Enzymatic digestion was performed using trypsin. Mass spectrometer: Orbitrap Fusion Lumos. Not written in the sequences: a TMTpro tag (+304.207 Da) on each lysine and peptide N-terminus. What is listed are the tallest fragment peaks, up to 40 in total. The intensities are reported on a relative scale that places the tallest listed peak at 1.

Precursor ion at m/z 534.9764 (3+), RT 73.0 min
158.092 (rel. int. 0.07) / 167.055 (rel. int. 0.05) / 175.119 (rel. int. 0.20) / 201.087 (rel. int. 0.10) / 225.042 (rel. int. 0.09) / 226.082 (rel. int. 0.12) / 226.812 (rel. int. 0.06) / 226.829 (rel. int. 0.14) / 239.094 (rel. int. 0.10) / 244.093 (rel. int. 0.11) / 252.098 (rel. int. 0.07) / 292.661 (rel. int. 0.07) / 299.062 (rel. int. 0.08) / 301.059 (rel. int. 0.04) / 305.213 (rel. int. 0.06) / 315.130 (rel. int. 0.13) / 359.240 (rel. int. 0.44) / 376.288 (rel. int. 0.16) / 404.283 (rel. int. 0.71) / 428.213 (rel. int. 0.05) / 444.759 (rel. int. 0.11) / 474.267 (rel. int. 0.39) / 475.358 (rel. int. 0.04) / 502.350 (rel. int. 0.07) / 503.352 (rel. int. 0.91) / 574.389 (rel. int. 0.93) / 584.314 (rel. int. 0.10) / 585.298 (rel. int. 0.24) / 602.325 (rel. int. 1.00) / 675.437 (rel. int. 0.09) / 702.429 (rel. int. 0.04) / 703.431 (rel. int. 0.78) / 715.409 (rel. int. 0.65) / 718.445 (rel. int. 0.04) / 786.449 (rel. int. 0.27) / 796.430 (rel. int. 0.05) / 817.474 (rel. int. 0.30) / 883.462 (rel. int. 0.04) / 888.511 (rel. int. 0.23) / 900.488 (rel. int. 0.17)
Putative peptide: VVAENALQDALR (confidence 0.99)
PTMs: only the fixed ones | Molecular formula: C63[13C]7H120N18[15N]2O22 | Explained intensity: 90% | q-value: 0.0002 | Observed mass: 1601.907 Da | Order not fixed by the main ion series: A10-L11
Peaks accounted for: 175.119 -> y1 | 359.240 -> y3 | 474.267 -> y4 | 602.325 -> y5 | 715.409 -> y6 | 786.449 -> y7 | 900.488 -> y8 | 404.283 -> b1 | 503.352 -> b2 | 574.389 -> b3 | 703.431 -> b4 | 817.474 -> b5 | 888.511 -> b6 | 158.092 -> y1-17 | 584.314 -> y5-18 | 585.298 -> y5-17 | 292.661 -> y5-18^2+ | 883.462 -> y8-17 | 376.288 -> a1 | 475.358 -> a2 | 675.437 -> a4 | 201.087 -> int(AE) | 226.082 -> int(EN-18) | 244.093 -> int(EN) | 315.130 -> int(AEN) | 428.213 -> int(ENAL) | 305.213 -> intact tag